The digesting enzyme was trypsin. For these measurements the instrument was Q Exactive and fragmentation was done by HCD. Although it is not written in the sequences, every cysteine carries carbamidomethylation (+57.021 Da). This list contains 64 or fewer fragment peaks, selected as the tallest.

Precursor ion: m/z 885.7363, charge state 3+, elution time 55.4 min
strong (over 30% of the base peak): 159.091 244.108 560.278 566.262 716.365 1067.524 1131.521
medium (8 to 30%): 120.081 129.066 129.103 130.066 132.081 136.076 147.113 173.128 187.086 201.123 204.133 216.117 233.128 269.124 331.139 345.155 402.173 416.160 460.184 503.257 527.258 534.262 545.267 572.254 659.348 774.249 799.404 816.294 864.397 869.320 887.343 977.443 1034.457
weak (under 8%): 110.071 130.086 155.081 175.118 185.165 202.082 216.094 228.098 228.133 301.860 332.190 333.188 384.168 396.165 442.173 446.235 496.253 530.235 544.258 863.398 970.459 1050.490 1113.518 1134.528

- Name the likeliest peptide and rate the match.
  {"GWTDITSFSWGASQPGNM(+15.99)GVGGGGGAGK": "99%"}

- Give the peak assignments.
  - immonium F, 120.081
- internal GA, 129.066
- y(1)-18, 129.103
- y(1)-17, 130.086
- y(1), 147.113
- internal PG, 155.081
- immonium W, 159.091
- y(2), 204.133
- a(2), 216.117
- b(2), 244.108
- internal PGN, 269.124
- internal SWG, 331.139
- y(4), 332.190
- b(3), 345.155
- internal PGNM(+15.99), 416.160
- b(4)-18, 442.173
- y(6), 446.235
- b(4), 460.184
- y(7), 503.257
- y(14)-64^2+, 534.262
- y(8), 560.278
- y(14)^2+, 566.262
- y(9), 659.348
- y(10), 716.365
- y(11)-64, 799.404
- y(11), 863.398
- p-64^3+, 864.397
- y(12), 977.443
- y(13), 1034.457
- y(14)-64, 1067.524
- y(14), 1131.521

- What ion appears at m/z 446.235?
  The signal at m/z 446.235 corresponds to y(6), namely the last 6 residues (GGGAGK), charge 1+.

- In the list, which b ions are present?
  b2, b3 and b4.

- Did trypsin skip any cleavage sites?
  None present.